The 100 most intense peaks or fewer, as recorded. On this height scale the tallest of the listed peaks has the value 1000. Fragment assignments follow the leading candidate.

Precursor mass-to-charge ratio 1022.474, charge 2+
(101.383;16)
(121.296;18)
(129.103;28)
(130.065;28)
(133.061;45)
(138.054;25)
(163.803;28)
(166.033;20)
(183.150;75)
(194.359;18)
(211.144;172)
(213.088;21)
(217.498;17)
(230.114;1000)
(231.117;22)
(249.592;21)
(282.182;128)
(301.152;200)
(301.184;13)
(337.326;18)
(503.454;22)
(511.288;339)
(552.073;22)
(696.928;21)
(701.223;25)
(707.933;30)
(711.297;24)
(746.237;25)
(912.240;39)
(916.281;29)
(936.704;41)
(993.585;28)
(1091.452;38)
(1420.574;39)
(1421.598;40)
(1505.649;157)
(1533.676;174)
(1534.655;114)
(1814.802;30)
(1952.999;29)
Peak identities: 133.061: y1 +N, 230.114: y2 +P, 301.152: y3 +A, 511.288: y5 +PL, 1091.452: b10, 1420.574: b15, 1533.676: b16 +I, 213.088: y2-17, 183.150: IP-28 internal, 211.144: IP internal, 282.182: PLA internal, 231.117: y2 isotope
Interpretation: RGSSEC(cam)GIEDGGSAGIPLAPN
Confidence: 0.90
Calculated mass: 2042.9327 Da
Matched intensity: 71%
Cleavages seen: 6 of 20
Taxon: Trypanosoma brucei
Precursor neutral mass: 2042.933 Da
Stretches of unproven order: R1-D10, G11-G15, P17-L18

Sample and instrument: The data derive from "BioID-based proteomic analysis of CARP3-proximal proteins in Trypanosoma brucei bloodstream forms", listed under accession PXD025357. Source organism: Trypanosoma brucei. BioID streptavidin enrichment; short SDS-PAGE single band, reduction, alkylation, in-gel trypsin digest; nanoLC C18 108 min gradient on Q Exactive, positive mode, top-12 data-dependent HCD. Experimental condition: material: cells; time: bloodstream form. The peptides result from digestion with trypsin. MS/MS acquired on Q Exactive. Multiply charged fragments may be listed at their singly charged m/z, since the data were charge-deconvoluted.